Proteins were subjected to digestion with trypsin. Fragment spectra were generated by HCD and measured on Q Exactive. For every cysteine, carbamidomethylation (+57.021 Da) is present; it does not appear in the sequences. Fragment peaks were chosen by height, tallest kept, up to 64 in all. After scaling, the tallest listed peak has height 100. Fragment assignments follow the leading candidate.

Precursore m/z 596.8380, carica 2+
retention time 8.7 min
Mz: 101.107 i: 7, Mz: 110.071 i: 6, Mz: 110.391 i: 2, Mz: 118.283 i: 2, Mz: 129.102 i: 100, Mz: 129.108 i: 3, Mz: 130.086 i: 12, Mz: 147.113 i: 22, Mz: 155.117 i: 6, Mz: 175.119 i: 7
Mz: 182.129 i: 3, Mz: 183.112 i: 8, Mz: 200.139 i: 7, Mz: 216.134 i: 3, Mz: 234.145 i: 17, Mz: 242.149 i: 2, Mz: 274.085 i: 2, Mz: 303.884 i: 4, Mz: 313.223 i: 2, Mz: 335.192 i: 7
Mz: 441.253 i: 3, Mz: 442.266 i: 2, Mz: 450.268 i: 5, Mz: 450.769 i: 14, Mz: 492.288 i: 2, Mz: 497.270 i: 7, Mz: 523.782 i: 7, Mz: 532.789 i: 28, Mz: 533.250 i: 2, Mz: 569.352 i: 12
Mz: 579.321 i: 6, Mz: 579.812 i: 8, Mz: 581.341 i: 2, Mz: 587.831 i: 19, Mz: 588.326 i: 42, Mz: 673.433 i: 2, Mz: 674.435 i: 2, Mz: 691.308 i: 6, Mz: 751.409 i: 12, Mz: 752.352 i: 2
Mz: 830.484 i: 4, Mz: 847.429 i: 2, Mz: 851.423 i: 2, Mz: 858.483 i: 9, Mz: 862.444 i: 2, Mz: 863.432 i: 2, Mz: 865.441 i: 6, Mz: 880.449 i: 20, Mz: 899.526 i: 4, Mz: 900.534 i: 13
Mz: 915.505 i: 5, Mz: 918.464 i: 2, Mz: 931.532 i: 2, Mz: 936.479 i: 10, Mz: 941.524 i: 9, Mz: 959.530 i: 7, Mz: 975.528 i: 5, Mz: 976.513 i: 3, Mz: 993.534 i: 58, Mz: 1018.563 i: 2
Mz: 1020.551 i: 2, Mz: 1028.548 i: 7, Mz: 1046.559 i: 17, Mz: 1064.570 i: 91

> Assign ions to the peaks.
y1 147.113 | y2 234.145 | y3 335.192 | y6 751.409 | y7 880.449 | y8 993.534 | y8^2 497.270 | y9 1064.570 | y9^2 532.789 | b2 200.139 | b3 313.223 | b4 442.266 | b7 858.483 | b8 959.530 | b9 1046.559 | b9^2 523.782 | y1-H2O 129.102 | y1-NH3 130.086 | y2-H2O 216.134 | y7-H2O 862.444 | y7-NH3 863.432 | y8-H2O 975.528 | y8-NH3 976.513 | b2-H2O 182.129 | b2-NH3 183.112 | b5-NH3 581.341 | b8-H2O 941.524 | b9-H2O 1028.548 | a1 101.107 | a7 830.484 | a8 931.532 | a9 1018.563 | prec-H2O^2 587.831 | prec-NH3^2 588.326

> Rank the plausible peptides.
{"KALERPYTSK": "99%"}

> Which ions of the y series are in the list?
y1, y2, y3, y6, y7, y8 and y9.

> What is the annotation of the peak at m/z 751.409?
You are looking at y6 at m/z 751.409, which corresponds to the last 6 residues (RPYTSK), charge 1+.

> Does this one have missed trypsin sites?
1, namely after K1.